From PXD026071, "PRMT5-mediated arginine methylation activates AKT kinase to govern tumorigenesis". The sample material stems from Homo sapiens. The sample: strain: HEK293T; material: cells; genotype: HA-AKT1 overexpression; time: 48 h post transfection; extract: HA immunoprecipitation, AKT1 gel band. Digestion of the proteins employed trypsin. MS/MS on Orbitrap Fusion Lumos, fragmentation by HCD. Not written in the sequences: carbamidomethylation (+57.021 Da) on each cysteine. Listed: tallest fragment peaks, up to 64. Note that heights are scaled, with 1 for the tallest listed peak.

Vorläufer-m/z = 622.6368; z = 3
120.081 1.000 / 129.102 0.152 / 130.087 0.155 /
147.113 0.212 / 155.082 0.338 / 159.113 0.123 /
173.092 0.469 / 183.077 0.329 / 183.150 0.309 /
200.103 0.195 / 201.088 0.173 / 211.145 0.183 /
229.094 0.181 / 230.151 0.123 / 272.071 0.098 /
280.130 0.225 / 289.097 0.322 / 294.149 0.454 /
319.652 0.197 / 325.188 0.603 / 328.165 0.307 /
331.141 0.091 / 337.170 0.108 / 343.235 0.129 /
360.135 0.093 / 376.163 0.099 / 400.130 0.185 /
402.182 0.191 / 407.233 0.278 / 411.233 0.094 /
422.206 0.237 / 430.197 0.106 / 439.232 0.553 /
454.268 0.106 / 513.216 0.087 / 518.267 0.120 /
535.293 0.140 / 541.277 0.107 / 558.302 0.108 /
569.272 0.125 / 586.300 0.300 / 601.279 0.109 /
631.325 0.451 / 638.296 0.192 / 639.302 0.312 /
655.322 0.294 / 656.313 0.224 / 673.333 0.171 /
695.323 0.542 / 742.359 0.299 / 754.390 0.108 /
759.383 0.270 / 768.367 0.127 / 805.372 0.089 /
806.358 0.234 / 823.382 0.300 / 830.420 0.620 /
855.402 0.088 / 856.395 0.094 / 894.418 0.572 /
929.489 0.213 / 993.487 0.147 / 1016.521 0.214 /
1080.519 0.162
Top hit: EAPLNNFSVAQCQLM(+15.99)K
Confidence: near certain
Formula: C79H128N22O26S2
Calculated mass: 1864.8812 Da
Matched intensity: 73%
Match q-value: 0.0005
From protein: RAC-alpha serine/threonine-protein kinase (AKT1, P31749)
Organism: Homo sapiens
Neutral mass: 1864.889 Da
Peak assignments: 147.11: y1, 294.15: y2, 407.23: y3, 535.29: y4, 695.32: y5, 823.38: y6, 894.42: y7, 993.49: y8, 1080.52: y9, 201.09: b2, 129.10: y1-H2O, 130.09: y1-NH3, 230.15: y2-CH4SO, 343.24: y3-CH4SO, 518.27: y4-NH3, 631.33: y5-CH4SO, 759.38: y6-CH4SO, 806.36: y6-NH3, 830.42: y7-CH4SO, 929.49: y8-CH4SO, 1016.52: y9-CH4SO, 183.08: b2-H2O, 280.13: b3-H2O, 768.37: b7-H2O, 855.40: b8-H2O, 173.09: a2, 183.15: int(PL-CO), 200.10: int(AQ), 211.15: int(PL), 229.09: int(NN), 289.10: int(QC), 325.19: int(PLN), 360.14: int(AQC), 376.16: int(NNF), 402.18: int(CQL), 439.23: int(PLNN), 586.30: int(PLNNF), 673.33: int(PLNNFS), 120.08: F immonium